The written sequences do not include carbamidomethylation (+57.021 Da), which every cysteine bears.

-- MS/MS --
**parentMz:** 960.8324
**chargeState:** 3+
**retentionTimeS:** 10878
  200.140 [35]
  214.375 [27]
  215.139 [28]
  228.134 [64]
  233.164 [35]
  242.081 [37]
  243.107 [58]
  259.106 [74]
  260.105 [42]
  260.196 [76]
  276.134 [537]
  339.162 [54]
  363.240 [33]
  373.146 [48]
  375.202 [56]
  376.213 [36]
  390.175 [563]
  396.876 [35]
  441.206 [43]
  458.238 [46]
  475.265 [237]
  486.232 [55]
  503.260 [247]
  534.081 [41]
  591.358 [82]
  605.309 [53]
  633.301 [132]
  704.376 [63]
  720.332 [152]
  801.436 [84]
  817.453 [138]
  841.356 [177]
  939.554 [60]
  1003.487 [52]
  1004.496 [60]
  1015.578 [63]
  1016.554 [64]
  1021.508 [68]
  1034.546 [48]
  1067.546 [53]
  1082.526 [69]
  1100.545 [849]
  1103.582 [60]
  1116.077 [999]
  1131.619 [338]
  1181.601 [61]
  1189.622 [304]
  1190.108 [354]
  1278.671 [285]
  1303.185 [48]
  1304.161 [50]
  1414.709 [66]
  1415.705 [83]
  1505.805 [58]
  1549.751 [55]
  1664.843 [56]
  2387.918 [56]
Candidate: FQNIFPPSATLHLSNIPPSVSEEDLK
Posterior probability: 90%
Modified residues: none
Calculated mass: 2879.4705 Da
Intensity explained: 65%
Protein match: Polypyrimidine tract-binding protein 1 (PTBP1, P26599)
Identified fragments:
mz,ion
200.140,int NI-CO
215.139,int TL
228.134,int NI
243.107,int QN
259.106,b2-NH3
260.196,y2
276.134,b2
373.146,b3-NH3
375.202,int NIF
390.175,b3
475.265,a4
486.232,b4-NH3
503.260,b4
633.301,y5
720.332,y6
1003.487,y9
1004.496,y9+i
1067.546,y20²⁺
1082.526,y10-H2O
1100.545,y10
1116.077,y21²⁺
1189.622,y22²⁺
1303.185,y24²⁺
1414.709,y13
1415.705,y13+i
1664.843,y15

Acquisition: The sample was sourced from Homo sapiens. Sample details: strain: LoVo. Acquired with HCD fragmentation.